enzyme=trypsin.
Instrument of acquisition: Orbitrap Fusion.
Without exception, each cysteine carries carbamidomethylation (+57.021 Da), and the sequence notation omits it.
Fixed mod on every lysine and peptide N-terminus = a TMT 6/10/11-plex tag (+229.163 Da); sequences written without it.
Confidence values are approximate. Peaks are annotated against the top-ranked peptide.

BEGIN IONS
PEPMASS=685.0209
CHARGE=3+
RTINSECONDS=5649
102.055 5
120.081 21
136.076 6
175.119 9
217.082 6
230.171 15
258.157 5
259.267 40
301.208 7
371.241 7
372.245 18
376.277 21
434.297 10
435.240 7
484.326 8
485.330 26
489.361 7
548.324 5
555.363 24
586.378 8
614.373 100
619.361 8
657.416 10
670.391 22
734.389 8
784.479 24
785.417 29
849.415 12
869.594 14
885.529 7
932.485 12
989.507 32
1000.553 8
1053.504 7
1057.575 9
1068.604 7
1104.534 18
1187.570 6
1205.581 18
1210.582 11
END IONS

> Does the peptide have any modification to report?
Yes, it carries deamidation on N8 and oxidation on M16.

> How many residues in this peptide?
It has 17 residues.

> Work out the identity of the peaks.
175.119 → y1
435.240 → y3
548.324 → y4
619.361 → y5
734.389 → y6
849.415 → y7
1053.504 → y9
301.208 → b1
372.245 → b2
485.330 → b3
614.373 → b4
784.479 → b6
885.529 → b7
1000.553 → b8
1057.575 → b9
258.157 → y2-CH4SO
371.241 → y3-CH4SO
484.326 → y4-CH4SO
555.363 → y5-CH4SO
670.391 → y6-CH4SO
785.417 → y7-CH4SO
932.485 → y8-CH4SO
989.507 → y9-CH4SO
1104.534 → y10-CH4SO
1205.581 → y11-CH4SO
586.378 → a4
217.082 → TN[+0.9840] internal
102.055 → Imm-E
120.081 → Imm-F
230.171 → intact tag

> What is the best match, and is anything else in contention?
AALEAVTN[+0.9840]GFDDALIM[+15.9949]R (confidence 99%)

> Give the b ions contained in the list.
b1, b2, b3, b4, b6, b7, b8 and b9.

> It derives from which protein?
Probable N-acetyl-LL-diaminopimelate aminotransferase (dapX, P16524), residues 271 to 287.

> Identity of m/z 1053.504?
It is y9 at m/z 1053.504: the last 9 residues (GFDDALIMR), charge 1+.

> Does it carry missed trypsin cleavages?
None.